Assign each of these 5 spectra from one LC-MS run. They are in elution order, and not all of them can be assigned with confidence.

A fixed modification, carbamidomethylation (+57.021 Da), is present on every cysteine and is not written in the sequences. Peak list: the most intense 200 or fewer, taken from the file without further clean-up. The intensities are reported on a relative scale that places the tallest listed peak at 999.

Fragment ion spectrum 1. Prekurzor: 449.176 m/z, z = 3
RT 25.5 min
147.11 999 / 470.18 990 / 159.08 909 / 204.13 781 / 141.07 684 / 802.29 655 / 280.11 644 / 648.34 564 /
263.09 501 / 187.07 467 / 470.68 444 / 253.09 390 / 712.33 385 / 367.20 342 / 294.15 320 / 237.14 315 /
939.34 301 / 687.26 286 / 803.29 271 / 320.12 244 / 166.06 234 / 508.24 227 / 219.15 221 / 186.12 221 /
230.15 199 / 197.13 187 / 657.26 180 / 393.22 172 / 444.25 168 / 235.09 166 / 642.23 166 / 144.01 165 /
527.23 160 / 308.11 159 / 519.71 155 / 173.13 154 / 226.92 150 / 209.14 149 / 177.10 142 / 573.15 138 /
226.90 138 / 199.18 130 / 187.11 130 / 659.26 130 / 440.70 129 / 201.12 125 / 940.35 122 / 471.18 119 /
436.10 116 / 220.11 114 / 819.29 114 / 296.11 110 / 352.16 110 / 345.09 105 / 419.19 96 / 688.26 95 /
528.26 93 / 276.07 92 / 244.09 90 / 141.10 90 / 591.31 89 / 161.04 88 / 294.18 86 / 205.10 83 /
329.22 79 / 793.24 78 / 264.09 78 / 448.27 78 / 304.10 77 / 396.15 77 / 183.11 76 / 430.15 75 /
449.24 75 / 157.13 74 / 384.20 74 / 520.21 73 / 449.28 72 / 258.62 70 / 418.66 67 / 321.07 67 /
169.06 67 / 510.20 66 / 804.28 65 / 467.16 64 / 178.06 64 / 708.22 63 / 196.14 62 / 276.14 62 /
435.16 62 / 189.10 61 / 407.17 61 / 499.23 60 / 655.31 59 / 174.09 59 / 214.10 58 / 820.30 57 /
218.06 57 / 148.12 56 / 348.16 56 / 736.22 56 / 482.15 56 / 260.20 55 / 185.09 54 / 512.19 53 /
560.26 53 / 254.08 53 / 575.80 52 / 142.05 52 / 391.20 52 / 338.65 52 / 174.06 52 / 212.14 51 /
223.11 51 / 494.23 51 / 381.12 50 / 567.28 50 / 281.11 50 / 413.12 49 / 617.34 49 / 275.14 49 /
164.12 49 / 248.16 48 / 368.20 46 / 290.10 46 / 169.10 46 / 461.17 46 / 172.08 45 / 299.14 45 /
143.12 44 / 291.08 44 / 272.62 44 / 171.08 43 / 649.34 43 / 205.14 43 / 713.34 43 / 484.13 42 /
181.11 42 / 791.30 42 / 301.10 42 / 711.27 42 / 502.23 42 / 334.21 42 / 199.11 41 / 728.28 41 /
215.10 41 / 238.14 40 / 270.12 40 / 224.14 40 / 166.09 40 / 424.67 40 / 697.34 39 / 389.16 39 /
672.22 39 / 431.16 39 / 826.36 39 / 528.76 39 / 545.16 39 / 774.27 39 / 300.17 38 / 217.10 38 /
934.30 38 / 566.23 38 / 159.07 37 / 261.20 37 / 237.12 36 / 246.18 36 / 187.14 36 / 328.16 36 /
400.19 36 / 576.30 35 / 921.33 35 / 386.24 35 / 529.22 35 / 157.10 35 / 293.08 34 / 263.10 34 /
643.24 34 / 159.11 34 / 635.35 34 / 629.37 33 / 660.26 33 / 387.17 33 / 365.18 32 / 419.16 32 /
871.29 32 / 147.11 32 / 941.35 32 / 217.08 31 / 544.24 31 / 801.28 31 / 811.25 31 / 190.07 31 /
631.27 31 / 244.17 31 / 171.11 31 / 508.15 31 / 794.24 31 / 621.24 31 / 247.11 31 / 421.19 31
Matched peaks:
147.11,y1
204.13,y2
367.20,y3
527.23,y4
687.26,y5
802.29,y6
939.34,y7
470.18,y7 2+
519.71,y8 2+
308.11,b2
407.17,b3
544.24,b4
272.62,b4 2+
659.26,b5
819.29,b6
186.12,y2-H2O
187.11,y2-NH3
510.20,y4-NH3
921.33,y7-H2O
461.17,y7-H2O 2+
290.10,b2-H2O
389.16,b3-H2O
801.28,b6-H2O
280.11,a2
631.27,a5
791.30,a6
352.16,int. VHD
381.12,int. CYG
384.20,int. FVH
413.12,int. HDC
436.10,int. DCC
484.13,int. CCY
499.23,int. FVHD
512.19,int. VHDC
573.15,int. HDCC
148.12,y1 M+1
205.14,y2 M+1
281.11,a2 M+1
368.20,y3 M+1
470.68,y7 2+ M+1
471.18,y7 2+ M+2
520.21,y8 2+ M+1
660.26,b5 M+1
688.26,y5 M+1
803.29,y6 M+1
804.28,y6 M+2
820.30,b6 M+1
940.35,y7 M+1
941.35,y7 M+2
Best match: CFVHDCCYGK (secure)
Formula: C56H80N16O17S3
Theoretical neutral mass: 1344.5049 Da

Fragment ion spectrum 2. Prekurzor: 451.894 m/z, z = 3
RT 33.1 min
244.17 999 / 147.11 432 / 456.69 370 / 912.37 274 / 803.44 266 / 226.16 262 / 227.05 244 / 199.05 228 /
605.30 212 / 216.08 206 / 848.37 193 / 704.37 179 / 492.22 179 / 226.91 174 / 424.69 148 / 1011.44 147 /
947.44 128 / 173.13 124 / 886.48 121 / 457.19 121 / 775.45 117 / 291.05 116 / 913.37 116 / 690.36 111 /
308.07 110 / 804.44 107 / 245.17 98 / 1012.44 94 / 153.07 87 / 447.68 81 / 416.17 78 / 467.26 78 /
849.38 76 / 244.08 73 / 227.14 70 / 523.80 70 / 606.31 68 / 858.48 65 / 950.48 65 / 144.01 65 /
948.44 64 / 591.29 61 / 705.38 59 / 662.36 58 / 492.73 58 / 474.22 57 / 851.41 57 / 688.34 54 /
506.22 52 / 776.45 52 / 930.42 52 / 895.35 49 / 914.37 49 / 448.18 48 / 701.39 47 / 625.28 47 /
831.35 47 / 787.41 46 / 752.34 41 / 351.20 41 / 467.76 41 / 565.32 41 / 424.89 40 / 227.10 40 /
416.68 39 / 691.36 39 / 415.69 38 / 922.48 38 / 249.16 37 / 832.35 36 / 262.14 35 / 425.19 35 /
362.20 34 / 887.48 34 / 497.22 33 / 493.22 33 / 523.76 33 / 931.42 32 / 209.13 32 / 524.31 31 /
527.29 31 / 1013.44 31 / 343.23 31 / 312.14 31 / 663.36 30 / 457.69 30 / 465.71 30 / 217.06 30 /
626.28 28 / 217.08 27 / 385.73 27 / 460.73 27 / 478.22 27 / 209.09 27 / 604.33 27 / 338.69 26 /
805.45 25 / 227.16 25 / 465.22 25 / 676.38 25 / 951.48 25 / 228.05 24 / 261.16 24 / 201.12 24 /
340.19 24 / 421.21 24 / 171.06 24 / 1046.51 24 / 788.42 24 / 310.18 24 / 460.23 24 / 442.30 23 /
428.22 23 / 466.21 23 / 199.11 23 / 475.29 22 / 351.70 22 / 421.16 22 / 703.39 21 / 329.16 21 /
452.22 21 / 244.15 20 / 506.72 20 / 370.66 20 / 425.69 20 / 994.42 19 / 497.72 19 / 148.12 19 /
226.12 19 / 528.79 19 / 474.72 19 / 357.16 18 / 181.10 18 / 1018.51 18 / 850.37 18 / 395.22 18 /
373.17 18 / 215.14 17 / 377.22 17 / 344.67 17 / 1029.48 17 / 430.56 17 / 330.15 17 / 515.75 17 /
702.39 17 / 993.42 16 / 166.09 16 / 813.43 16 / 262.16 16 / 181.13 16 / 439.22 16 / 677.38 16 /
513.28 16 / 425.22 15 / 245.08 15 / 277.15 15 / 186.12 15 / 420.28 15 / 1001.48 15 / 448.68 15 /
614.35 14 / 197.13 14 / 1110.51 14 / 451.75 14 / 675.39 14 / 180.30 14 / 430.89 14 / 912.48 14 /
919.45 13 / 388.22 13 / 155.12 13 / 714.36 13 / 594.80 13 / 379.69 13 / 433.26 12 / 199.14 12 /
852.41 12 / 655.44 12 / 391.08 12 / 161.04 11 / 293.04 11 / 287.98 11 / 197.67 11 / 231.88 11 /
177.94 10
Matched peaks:
147.11,y1
244.17,y2
343.23,y3
442.30,y4
614.35,y6
385.73,y7 2+
467.26,y8 2+
523.80,y9 2+
308.07,b2
421.16,b3
370.66,b5 2+
912.37,b7
456.69,b7 2+
1011.44,b8
506.22,b8 2+
1110.51,b9
226.16,y2-H2O
227.14,y2-NH3
377.22,y7-NH3 2+
244.08,b2-CH4SO
357.16,b3-CH4SO
848.37,b7-CH4SO
895.35,b7-NH3
447.68,b7-H2O 2+
947.44,b8-CH4SO
993.42,b8-H2O
994.42,b8-NH3
497.22,b8-H2O 2+
1046.51,b9-CH4SO
430.56,p-CH4SO 3+
329.16,int. RGD
428.22,int. RGDV
433.26,int. LYR
492.22,int. YRGD
148.12,y1 M+1
245.08,b2-CH4SO M+1
245.17,y2 M+1
430.89,p-CH4SO 3+ M+1
448.18,b7-H2O 2+ M+1
448.68,b7-H2O 2+ M+2
457.19,b7 2+ M+1
457.69,b7 2+ M+2
467.76,y8 2+ M+1
493.22,int. YRGD M+1
506.72,b8 2+ M+1
524.31,y9 2+ M+1
849.38,b7-CH4SO M+1
850.37,b7-CH4SO M+2
913.37,b7 M+1
914.37,b7 M+2
948.44,b8-CH4SO M+1
1012.44,b8 M+1
1013.44,b8 M+2
Best match: CM(ox)LYRGDVVPK (secure)
Formula: C58H96N16O17S2
Theoretical neutral mass: 1352.6581 Da

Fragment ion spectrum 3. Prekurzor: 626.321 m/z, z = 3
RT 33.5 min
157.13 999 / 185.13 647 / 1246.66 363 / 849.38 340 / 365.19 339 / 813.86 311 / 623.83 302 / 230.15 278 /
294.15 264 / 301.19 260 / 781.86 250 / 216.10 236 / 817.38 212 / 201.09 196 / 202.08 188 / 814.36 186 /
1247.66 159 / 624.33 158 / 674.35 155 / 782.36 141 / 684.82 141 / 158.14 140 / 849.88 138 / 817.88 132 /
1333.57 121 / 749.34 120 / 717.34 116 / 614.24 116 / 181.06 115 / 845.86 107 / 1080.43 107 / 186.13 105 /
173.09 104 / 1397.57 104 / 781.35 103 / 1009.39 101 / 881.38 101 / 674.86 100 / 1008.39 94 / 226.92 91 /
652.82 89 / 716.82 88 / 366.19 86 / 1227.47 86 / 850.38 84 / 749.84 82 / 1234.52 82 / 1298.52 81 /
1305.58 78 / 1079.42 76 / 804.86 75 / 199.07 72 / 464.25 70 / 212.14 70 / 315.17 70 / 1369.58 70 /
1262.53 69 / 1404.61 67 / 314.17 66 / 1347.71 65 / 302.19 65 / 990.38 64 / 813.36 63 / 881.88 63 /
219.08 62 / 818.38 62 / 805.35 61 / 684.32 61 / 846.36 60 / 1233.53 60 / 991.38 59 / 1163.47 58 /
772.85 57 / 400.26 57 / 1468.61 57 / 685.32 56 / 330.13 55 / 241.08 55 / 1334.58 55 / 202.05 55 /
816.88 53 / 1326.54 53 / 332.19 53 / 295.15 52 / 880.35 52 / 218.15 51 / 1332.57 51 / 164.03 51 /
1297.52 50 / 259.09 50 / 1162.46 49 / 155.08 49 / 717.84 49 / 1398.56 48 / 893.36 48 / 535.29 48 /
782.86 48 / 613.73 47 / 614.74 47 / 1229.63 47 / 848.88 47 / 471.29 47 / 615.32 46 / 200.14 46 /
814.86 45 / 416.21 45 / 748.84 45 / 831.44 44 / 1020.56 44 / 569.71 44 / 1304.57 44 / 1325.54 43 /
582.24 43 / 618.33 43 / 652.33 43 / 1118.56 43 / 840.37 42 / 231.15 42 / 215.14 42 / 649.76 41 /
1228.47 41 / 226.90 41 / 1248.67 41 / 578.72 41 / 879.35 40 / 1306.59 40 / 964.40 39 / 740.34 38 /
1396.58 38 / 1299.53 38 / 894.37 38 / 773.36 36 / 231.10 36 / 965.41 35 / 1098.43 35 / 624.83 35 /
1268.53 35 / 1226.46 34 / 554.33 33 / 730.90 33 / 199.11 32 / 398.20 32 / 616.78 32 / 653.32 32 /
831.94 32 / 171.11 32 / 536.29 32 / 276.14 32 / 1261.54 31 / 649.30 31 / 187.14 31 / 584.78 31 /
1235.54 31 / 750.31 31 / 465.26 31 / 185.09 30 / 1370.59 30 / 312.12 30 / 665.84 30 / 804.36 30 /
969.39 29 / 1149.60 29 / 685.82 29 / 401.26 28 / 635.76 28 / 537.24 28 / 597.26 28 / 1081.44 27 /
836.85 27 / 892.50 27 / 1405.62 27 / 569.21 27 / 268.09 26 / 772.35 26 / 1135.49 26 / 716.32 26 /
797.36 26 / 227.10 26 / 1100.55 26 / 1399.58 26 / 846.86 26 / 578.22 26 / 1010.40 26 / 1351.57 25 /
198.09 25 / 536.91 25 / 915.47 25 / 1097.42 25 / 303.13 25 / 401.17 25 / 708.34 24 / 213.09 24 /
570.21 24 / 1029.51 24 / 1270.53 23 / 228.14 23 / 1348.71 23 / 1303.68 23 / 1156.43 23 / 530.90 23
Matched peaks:
218.15,y2
332.19,y3
892.50,y7
1020.56,y8
1149.60,y9
1246.66,y10
623.83,y10 2+
1347.71,y11
674.35,y11 2+
730.90,y12 2+
216.10,b2
303.13,b3
200.14,y2-H2O
315.17,y3-NH3
1229.63,y10-NH3
615.32,y10-NH3 2+
665.84,y11-NH3 2+
198.09,b2-H2O
199.07,b2-NH3
840.37,b8-NH3
708.34,b12-NH3 2+
624.33,y10 2+ M+1
624.83,y10 2+ M+2
674.86,y11 2+ M+1
1247.66,y10 M+1
1248.67,y10 M+2
1348.71,y11 M+1
Best match: SQSNLTPEQQRYLNAK (probable)
Formula: C79H129N25O28
Theoretical neutral mass: 1875.9439 Da

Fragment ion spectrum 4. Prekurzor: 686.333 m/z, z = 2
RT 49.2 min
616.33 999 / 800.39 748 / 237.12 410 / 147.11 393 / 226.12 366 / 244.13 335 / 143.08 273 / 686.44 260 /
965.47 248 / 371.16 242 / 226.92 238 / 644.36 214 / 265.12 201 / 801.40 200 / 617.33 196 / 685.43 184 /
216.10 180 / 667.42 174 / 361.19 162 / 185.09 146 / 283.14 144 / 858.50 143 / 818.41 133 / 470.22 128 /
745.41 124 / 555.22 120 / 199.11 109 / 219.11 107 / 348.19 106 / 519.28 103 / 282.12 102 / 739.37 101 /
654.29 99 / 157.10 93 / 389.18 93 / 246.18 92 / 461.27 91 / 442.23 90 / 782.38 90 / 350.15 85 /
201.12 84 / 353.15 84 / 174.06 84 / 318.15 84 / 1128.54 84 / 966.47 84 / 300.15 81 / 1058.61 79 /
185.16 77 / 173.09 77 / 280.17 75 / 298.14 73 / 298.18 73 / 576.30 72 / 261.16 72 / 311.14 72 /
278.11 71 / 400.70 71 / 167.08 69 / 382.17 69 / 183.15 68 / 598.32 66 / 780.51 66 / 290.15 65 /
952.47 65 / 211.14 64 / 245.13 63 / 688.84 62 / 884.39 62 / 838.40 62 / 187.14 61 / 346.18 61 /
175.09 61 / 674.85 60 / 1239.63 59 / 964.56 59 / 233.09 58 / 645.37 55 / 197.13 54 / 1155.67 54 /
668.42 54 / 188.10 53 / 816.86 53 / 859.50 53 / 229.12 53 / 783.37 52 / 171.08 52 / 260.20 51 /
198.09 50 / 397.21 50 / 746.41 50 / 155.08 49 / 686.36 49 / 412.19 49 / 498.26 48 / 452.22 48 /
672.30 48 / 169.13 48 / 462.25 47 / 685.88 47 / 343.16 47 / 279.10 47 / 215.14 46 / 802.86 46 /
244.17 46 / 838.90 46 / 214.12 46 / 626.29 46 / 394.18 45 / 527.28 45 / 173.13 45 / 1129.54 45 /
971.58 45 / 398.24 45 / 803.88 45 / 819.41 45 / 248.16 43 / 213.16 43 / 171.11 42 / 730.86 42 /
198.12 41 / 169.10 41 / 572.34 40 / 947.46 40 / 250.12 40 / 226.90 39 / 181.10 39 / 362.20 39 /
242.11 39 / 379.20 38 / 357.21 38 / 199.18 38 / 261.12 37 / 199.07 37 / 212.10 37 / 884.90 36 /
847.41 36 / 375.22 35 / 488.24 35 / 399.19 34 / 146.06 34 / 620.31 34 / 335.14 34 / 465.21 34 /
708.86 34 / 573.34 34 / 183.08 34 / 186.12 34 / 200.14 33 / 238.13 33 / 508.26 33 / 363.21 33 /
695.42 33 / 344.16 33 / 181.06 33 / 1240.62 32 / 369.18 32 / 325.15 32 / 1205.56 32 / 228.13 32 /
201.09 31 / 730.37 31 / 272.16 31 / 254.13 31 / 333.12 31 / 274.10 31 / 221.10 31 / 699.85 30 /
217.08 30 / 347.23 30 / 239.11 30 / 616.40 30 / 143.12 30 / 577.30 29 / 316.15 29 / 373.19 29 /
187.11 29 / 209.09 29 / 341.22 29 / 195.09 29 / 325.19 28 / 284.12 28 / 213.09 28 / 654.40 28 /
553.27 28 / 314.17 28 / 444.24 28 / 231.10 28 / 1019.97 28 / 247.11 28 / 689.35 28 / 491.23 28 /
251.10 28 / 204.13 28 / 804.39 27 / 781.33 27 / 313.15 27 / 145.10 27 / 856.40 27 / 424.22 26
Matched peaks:
147.11,y1
246.18,y2
375.22,y3
462.25,y4
519.28,y5
616.33,y6
818.41,y7
965.47,y8
1128.54,y9
143.08,b2
244.13,b3
357.21,y3-H2O
444.24,y4-H2O
598.32,y6-H2O
300.15,y6-NH3 2+
800.39,y7-H2O
400.70,y7-H2O 2+
947.46,y8-H2O
226.12,b3-H2O
389.18,b4-H2O
242.11,int. PGS
274.10,int. GSE
298.14,int. SEV-H2O
316.15,int. SEV
371.16,int. PGSE
394.18,int. TYF-H2O
412.19,int. TYF
470.22,int. PGSEV
617.33,y6 M+1
801.40,y7-H2O M+1
819.41,y7 M+1
966.47,y8 M+1
1129.54,y9 M+1
Best match: AATYFW(ox)PGSEVK (probable)
Formula: C65H90N14O19
Theoretical neutral mass: 1370.6507 Da

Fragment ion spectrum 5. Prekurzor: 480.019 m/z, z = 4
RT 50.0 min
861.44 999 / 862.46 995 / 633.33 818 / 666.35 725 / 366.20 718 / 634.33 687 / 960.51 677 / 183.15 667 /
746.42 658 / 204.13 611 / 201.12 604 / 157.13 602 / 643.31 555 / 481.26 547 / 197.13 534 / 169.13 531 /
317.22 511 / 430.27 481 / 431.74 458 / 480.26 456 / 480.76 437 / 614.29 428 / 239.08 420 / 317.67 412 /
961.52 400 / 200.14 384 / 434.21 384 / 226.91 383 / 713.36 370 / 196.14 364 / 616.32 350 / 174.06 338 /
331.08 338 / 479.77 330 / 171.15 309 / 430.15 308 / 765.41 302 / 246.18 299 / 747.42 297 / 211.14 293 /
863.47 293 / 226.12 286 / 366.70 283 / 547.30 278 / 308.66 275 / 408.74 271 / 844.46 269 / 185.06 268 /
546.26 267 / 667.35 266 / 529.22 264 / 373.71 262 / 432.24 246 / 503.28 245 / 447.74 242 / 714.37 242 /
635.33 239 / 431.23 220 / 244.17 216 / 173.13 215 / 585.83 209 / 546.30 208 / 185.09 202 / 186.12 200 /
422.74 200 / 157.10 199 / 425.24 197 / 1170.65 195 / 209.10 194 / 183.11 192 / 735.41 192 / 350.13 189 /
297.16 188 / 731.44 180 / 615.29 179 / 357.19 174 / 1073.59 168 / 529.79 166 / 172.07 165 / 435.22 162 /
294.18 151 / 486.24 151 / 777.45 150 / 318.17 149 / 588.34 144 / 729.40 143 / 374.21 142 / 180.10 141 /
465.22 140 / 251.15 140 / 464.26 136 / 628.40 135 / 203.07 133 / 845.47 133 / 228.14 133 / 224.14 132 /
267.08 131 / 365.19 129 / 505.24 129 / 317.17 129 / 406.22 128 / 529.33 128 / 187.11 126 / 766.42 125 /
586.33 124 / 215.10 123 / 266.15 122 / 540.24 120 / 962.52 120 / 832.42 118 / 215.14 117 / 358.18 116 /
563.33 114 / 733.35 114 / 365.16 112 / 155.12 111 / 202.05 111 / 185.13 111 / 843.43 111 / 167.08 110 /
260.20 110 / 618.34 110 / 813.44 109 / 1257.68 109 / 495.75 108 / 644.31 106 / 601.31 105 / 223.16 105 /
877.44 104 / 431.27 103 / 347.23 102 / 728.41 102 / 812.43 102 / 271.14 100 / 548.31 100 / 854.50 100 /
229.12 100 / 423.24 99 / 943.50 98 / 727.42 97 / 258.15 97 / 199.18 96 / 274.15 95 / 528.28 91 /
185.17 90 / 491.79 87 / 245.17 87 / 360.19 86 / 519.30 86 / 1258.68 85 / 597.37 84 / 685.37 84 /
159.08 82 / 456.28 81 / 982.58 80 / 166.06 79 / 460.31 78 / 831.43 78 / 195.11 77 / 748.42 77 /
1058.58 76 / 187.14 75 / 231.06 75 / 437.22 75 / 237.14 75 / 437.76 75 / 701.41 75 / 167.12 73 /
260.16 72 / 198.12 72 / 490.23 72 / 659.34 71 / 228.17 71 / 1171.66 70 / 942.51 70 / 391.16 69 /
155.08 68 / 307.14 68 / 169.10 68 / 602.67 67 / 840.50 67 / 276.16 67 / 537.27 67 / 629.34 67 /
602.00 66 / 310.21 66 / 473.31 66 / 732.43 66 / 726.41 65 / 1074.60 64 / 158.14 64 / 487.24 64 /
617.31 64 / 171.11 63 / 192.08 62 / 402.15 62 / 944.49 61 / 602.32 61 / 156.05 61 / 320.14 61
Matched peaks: no ion series assigned
Best match: unidentified

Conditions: Peptides were generated by digestion with trypsin. The instrument in this experiment was Orbitrap Exploris 480; ions were fragmented by HCD.